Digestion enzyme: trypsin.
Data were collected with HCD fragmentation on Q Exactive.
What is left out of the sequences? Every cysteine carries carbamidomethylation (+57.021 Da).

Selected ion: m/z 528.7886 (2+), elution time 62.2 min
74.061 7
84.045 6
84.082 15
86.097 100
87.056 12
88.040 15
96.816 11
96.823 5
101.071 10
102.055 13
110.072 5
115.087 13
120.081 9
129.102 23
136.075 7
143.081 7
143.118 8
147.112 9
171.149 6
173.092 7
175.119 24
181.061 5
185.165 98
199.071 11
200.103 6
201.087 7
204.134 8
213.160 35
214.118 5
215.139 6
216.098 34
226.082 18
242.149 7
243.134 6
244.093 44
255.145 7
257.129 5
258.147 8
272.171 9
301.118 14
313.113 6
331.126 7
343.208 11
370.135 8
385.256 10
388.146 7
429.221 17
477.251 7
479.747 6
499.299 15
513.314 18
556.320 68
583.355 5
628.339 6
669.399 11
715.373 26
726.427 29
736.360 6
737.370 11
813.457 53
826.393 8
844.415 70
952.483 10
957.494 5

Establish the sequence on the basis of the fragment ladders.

The precursor, m/z 528.7886 with charge state 2+, has neutral mass 1055.563 Da.

For the y series, read from the C-terminus and start from water plus a proton (19.018):
y1 175.119: +156.101 = R
y3 385.256: +210.137 = possibly L/I + P
y4 513.314: +128.058 = Q
y5 628.339: +115.025 = D
y6 715.373: +87.034 = S
y7 844.415: +129.042 = E
y8 957.494: +113.079 = L/I
Difference between MH+ and the last y ion: 99.08 = V

From these steps alone: VLESDQ<210.137>R. Any L could be I.

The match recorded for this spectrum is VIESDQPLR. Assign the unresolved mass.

Gap 210.137 -> PL (210.137)
Whole peptide: calculated 1055.561 Da, measured 1055.563.

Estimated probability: 98%
Peak labels: [(84.045, "imm(E-H2O)"), (86.097, "imm(L/I)"), (88.040, "imm(D)"), (101.071, "imm(Q)"), (102.055, "imm(E)"), (175.119, "y1"), (185.165, "a2"), (213.160, "b2"), (385.256, "y3"), (513.314, "y4"), (628.339, "y5"), (715.373, "y6"), (844.415, "y7"), (957.494, "y8")]
Further peaks fit a co-eluting peptide: NESGIGGVAPR, charge 2, m/z 528.77; its peaks: b2 244.093, y2 272.171, b3 331.126, y3 343.208, b4 388.146, y5 499.299, y6 556.320, y7 669.399, y8 726.427, y9 813.457